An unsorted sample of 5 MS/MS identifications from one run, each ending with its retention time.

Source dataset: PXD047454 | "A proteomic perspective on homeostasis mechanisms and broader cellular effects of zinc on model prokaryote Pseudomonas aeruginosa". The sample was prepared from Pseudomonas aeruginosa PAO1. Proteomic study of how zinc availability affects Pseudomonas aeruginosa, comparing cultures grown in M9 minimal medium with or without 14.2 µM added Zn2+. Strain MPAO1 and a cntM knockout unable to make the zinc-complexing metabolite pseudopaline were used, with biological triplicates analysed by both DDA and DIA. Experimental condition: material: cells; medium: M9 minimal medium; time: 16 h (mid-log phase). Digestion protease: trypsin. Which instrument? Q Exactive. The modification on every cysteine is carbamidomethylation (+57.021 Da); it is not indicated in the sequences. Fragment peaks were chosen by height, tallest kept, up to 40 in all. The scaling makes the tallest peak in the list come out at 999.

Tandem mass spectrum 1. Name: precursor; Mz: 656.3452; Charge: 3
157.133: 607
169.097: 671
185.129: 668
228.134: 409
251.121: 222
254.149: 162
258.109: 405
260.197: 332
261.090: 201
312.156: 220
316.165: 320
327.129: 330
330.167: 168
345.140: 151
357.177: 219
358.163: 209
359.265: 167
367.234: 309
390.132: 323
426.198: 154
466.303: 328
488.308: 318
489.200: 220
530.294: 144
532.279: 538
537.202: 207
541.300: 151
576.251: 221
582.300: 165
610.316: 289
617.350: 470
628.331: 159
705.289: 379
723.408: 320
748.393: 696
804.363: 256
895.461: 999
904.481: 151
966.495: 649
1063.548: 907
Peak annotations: 260.197 = y2 +LK, 359.265 = y3 +V, 488.308 = y4 +E, 617.350 = y5 +E, 748.393 = y6 +M, 895.461 = y7 +F, 966.495 = y8 +A, 1063.548 = y9 +P, 532.279 = y9^2, 185.129 = b2 +AL, 541.300 = b5 +VQE, 628.331 = b6 +S, 904.481 = b8 +IY, 610.316 = b6-H2O, 723.408 = b7-H2O, 157.133 = a2, 169.097 = internal-PA, 228.134 = internal-VQ, 258.109 = internal-QE, 261.090 = internal-ME, 312.156 = internal-ESI-H2O, 316.165 = internal-PAF, 327.129 = internal-QES-H2O, 330.167 = internal-ESI, 345.140 = internal-QES, 357.177 = internal-VQE, 358.163 = internal-EEV, 390.132 = internal-MEE, 489.200 = internal-MEEV, 537.202 = internal-FMEE, 576.251 = internal-PAFME, 705.289 = internal-PAFMEE
Candidate peptides:
1) ALVQESIYPAFMEEVLK (prob. 99%)
Eluted at 192.0 min

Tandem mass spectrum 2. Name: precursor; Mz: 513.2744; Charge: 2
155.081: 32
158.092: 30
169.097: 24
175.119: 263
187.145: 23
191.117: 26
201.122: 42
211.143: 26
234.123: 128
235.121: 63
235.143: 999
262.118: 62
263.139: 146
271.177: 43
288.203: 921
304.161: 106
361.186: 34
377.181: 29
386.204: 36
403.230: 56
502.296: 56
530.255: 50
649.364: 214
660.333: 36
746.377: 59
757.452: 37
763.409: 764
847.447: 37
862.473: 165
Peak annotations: 175.119 = y1 +R, 288.203 = y2 +L, 403.230 = y3 +D, 502.296 = y4 +V, 649.364 = y5 +F, 763.409 = y6 +N, 862.473 = y7 +V, 263.139 = b2 +YV, 377.181 = b3 +N, 158.092 = y1-NH3, 271.177 = y2-NH3, 386.204 = y3-NH3, 746.377 = y6-NH3, 235.143 = a2, 234.123 = internal-NF-CO, 262.118 = internal-NF, 361.186 = internal-VNF
Candidate peptides:
1) YVNFVDLR (prob. 99%)
Eluted at 124.4 min

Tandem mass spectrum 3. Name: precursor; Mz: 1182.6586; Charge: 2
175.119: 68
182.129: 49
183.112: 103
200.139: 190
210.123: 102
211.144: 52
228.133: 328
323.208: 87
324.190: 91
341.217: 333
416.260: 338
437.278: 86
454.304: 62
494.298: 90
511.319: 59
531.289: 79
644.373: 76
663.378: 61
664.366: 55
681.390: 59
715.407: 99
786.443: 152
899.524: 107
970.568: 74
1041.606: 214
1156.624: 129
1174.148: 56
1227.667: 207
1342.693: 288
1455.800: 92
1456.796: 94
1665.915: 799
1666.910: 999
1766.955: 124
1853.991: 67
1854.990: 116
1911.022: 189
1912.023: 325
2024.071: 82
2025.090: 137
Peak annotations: 175.119 = y1 +R, 416.260 = y4 +AAV, 531.289 = y5 +D, 644.373 = y6 +L, 715.407 = y7 +A, 786.443 = y8 +A, 899.524 = y9 +L, 970.568 = y10 +A, 1041.606 = y11 +A, 1156.624 = y12 +D, 1227.667 = y13 +A, 1342.693 = y14 +D, 1455.800 = y15 +L, 1665.915 = y17 +PL, 1766.955 = y18 +T, 1853.991 = y19 +S, 1911.022 = y20 +G, 2024.071 = y21 +L, 228.133 = b2 +QV, 341.217 = b3 +I, 454.304 = b4 +L, 511.319 = b5 +G, 210.123 = b2-H2O, 323.208 = b3-H2O, 324.190 = b3-NH3, 437.278 = b4-NH3, 494.298 = b5-NH3, 681.390 = b7-H2O, 200.139 = a2, 1174.148 = prec-NH3^2, 211.144 = internal-PL, 1456.796 = y15 isotope, 1666.910 = y17 isotope, 1854.990 = y19 isotope, 1912.023 = y20 isotope, 2025.090 = y21 isotope
Candidate peptides:
1) QVILGSTPLLDADAALAALDAAVR (prob. 99%)
Eluted at 207.1 min

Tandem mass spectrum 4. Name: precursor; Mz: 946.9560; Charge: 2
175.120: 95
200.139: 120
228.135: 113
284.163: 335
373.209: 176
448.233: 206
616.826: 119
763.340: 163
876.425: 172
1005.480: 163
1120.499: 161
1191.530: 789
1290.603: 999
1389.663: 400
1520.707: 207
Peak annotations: 175.120 = y1 +R, 448.233 = y3 +WS, 763.340 = y6 +EAD, 876.425 = y7 +L, 1120.499 = y9 +DE, 1191.530 = y10 +A, 1290.603 = y11 +V, 1389.663 = y12 +V, 1520.707 = y13 +M, 373.209 = b4, 284.163 = b3-H2O
Candidate peptides:
1) TSLAMVVADELEADWSR (prob. 99%)
Eluted at 202.4 min

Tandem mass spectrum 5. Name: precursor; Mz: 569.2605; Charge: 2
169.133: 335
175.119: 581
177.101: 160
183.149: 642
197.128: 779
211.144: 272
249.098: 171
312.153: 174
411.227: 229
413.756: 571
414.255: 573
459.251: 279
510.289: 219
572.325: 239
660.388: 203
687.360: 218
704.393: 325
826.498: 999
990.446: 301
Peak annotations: 175.119 = y1 +R, 459.251 = y3 +FH, 572.325 = y4 +I, 687.360 = y5 +D, 990.446 = y8 +GDM, 177.101 = a2
Candidate peptides:
1) FGDMDIFHR (prob. 99%)
Eluted at 122.6 min